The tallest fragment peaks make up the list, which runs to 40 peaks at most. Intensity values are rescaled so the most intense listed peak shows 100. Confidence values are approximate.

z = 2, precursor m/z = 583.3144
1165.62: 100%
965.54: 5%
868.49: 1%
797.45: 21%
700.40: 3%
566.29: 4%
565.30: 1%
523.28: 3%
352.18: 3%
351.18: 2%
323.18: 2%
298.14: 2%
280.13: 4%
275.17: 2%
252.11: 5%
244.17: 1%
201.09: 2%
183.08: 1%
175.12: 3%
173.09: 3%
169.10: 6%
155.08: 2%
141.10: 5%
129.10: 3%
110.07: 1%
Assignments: 1165.62 (prec); 797.45 (y7); 965.54 (y9); 280.13 (b3-H2O); 173.09 (a2); 129.10 (y1-H2O); 700.40 (y6); 201.09 (b2); 298.14 (b3); 183.08 (b2-H2O); 868.49 (y8)
Potential peptides:
1. EAPAPPKAE(+57.02)AK (unlikely)
2. EAPAPPK(+57.02)AEAK (unlikely)
The site of the modification is ambiguous.

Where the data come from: Sample source (organism): Mus musculus. Proteins were proteolysed with trypsin. Instrument of acquisition: Q Exactive HF. Charge deconvolution was applied to those fragments whose charge was readable.